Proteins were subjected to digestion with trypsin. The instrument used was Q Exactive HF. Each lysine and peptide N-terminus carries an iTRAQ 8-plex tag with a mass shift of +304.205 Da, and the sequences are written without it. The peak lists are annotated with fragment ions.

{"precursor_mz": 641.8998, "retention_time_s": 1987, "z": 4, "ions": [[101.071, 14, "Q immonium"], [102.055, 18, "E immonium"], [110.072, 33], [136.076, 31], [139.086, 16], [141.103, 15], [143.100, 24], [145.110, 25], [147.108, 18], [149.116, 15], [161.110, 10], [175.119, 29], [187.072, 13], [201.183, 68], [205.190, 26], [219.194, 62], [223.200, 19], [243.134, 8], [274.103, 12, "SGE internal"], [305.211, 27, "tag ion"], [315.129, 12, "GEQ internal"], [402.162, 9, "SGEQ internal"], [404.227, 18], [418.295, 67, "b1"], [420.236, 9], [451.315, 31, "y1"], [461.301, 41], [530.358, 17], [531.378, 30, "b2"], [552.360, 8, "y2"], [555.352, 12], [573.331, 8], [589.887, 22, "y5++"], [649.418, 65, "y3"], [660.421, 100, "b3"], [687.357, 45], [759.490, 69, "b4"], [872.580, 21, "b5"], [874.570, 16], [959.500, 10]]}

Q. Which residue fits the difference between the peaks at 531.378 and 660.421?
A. The peaks are 129.043 apart, matching glutamate (E) with residue mass 129.043.

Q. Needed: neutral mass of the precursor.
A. Taking the proton mass 1.00728 off the m/z and then multiplying by 4 gives 2563.570 Da.

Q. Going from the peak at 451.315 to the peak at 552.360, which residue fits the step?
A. The gap is 101.045, which matches threonine (T), residue mass 101.048.

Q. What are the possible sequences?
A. LLEVLSGEQLPKPTK
P(correct): 0.99

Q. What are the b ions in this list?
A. b1, b2, b3, b4 and b5.